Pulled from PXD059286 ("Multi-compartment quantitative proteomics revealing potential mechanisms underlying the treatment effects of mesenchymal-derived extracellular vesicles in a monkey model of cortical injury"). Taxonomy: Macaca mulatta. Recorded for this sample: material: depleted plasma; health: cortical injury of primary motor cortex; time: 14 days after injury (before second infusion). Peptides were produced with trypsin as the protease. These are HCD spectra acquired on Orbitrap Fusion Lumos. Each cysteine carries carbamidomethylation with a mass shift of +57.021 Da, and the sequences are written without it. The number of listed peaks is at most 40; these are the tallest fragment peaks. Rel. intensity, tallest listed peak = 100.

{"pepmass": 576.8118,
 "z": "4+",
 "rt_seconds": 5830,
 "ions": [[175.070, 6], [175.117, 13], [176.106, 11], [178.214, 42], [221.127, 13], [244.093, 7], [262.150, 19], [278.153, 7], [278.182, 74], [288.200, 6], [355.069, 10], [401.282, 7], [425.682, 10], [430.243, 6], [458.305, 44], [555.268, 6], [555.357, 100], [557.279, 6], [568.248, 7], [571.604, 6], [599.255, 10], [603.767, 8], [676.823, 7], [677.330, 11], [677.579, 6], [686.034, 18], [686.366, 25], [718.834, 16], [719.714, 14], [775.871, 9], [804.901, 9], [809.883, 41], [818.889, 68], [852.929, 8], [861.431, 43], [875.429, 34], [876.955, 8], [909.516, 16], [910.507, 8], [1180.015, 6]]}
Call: FTFEYSRRHPDLSIPGLLR - almost certain
PTMs: none; Chemical formula: C106H162N30O28; Calculated monoisotopic mass: 2303.2175 Da; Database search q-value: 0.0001; Precursor neutral mass: 2303.218 Da; Order not shown by the fragments: F3-D11, L12-S13
Annotated peaks:
175.117 → y1
221.127 → a2
278.182 → y5 2+
288.200 → y2
401.282 → y3
458.305 → y4
555.357 → y5
686.034 → y17 3+
686.366 → y17 3+ isotope
718.834 → b11 2+
719.714 → y18 3+
809.883 → b13-H2O 2+
818.889 → b13 2+
875.429 → b14 2+